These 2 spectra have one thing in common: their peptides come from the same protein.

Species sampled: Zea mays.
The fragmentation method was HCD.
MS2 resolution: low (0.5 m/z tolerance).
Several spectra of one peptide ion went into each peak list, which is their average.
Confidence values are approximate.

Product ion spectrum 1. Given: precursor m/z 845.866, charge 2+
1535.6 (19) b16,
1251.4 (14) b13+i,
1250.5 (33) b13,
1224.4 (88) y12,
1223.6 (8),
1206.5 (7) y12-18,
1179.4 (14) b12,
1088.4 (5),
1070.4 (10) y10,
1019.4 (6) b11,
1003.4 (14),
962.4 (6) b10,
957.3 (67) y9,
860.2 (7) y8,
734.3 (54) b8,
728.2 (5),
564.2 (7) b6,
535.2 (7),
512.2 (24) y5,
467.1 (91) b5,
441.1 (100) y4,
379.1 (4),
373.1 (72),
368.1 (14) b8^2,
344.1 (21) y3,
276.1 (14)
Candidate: ANSGHPGLPMGC(+57.02)APMGH 99%

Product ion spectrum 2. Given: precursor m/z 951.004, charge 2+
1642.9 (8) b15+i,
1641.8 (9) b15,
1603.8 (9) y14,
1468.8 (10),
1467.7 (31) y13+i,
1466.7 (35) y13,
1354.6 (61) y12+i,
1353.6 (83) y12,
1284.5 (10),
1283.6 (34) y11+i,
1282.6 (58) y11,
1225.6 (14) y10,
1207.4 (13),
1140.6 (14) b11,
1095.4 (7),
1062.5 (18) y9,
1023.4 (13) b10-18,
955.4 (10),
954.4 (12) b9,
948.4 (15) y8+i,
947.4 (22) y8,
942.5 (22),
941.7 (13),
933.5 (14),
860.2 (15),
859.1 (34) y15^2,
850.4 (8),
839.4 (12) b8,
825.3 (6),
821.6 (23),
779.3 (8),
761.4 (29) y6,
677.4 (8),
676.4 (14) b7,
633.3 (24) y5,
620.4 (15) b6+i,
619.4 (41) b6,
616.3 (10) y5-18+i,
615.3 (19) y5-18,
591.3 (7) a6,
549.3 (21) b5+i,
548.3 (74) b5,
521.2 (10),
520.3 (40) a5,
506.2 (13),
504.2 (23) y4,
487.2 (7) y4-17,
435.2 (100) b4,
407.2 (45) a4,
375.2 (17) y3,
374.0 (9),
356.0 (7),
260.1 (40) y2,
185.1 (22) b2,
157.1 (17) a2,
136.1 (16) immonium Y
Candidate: ALLHLAGYDSVKEEDLK 99%

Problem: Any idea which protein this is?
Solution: Transketolase, chloroplastic (Q7SIC9).

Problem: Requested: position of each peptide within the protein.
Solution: ANSGHPGLPMGCAPMGH (34-50), ALLHLAGYDSVKEEDLK (85-101).

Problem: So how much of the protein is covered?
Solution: Coverage = 34/675 residues = 5%.